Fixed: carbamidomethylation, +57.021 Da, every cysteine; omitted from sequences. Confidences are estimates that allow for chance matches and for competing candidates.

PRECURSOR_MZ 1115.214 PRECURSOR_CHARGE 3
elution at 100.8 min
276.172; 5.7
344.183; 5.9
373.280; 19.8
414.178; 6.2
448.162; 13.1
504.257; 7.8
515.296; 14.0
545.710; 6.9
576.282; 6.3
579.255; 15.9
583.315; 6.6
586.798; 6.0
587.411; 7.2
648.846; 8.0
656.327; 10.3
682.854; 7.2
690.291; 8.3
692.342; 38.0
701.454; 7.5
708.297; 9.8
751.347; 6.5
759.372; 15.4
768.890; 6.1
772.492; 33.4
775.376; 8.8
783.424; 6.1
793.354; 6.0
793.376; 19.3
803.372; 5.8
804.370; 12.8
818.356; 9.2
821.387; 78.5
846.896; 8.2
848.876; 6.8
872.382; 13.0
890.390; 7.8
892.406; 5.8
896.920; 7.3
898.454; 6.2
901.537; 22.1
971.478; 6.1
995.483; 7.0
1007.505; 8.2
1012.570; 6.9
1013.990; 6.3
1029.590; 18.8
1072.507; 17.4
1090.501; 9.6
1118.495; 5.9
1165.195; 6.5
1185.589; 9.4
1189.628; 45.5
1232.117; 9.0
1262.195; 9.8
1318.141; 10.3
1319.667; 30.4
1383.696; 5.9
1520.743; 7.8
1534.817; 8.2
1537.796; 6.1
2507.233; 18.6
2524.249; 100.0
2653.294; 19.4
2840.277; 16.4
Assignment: FCASLLEPSQTLEM(+15.99)SVTLMCQEANTILLK
Probability correct: 65%
Alternatives: FCASLLEPSQTLEMSVTLM(+15.99)CQEANTILLK (confidence 25%)
Localization is not certain.
Marked peaks for the leading candidate: 344.183 -> int(TLE), 373.280 -> y(3), 448.162 -> b(4)-18, 515.296 -> y(9)^2, 579.255 -> b(5), 586.798 -> y(10)-17^2, 587.411 -> y(5), 656.327 -> int(PSQTLE), 692.342 -> b(6), 701.454 -> y(6), 772.492 -> y(7), 803.372 -> b(7)-18, 821.387 -> b(7), 901.537 -> y(8), 1012.570 -> y(9)-17, 1029.590 -> y(9), 1189.628 -> y(10), 1318.141 -> y(23)-17^2, 1534.817 -> y(13), 2840.277 -> b(25)-18

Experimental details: Proteins were proteolysed with trypsin. For these measurements the instrument was timsTOF Pro.